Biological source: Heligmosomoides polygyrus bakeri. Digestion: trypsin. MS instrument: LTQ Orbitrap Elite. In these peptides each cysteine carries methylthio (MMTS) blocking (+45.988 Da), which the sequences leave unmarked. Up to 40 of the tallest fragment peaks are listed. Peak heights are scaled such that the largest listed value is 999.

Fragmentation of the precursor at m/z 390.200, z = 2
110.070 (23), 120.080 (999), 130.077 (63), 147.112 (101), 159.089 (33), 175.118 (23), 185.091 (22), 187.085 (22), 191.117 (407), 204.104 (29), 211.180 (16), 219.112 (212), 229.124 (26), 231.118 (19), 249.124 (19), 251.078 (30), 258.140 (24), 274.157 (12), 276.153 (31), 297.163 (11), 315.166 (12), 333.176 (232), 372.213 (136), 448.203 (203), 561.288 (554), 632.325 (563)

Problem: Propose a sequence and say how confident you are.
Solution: FALDGEK
How sure: very strong, 99%

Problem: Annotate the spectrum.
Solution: immonium F at 120.080, y1 at 147.112, a2 at 191.117, b2 at 219.112, y2 at 276.153, y3-H2O at 315.166, y3 at 333.176, y4 at 448.203, y5 at 561.288, y6 at 632.325

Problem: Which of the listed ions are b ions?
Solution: b2.

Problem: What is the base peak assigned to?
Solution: Assignment for m/z 120.080: immonium F, i.e. the immonium ion of phenylalanine.

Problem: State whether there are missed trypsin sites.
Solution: Zero.

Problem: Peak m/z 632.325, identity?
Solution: m/z 632.325, ion y6, the last 6 residues (ALDGEK), charge 1+.